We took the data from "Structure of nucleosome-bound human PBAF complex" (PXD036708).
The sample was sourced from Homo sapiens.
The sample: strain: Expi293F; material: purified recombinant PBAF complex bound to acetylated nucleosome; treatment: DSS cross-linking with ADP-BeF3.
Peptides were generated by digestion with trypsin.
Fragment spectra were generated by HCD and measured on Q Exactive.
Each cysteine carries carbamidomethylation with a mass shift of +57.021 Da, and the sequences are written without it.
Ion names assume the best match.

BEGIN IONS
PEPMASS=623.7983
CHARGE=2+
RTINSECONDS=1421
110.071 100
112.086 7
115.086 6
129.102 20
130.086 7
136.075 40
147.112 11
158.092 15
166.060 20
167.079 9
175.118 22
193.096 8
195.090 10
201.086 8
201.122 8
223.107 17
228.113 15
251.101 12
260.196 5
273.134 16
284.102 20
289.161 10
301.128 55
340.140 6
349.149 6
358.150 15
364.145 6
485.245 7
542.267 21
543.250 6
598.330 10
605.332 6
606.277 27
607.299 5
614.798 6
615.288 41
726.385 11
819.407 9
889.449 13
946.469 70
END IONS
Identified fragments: 175.118 (y1 +R); 289.161 (y3 +GG); 485.245 (y5 +VD(-h2o)); 598.330 (y6 +L); 726.385 (y7 +Q); 889.449 (y8 +Y); 946.469 (y9 +G); 542.267 (y10(2+) +H); 301.128 (b2 +YH); 358.150 (b3 +G); 158.092 (y1-17); 340.140 (b3-18); 273.134 (a2); 614.798 (parent-18(2+)); 615.288 (parent-17(2+)); 349.149 (GYQ internal); 110.071 (H immonium); 112.086 (R-17 immonium); 136.075 (Y immonium)
Sequences that fit:
1) YHGYQLVD(-h2o)GGR (confidence 85%)
Modifications: dehydration on D8; Precursor error: -5.6 ppm; Matched intensity: 67%; Neutral mass: 1245.582 Da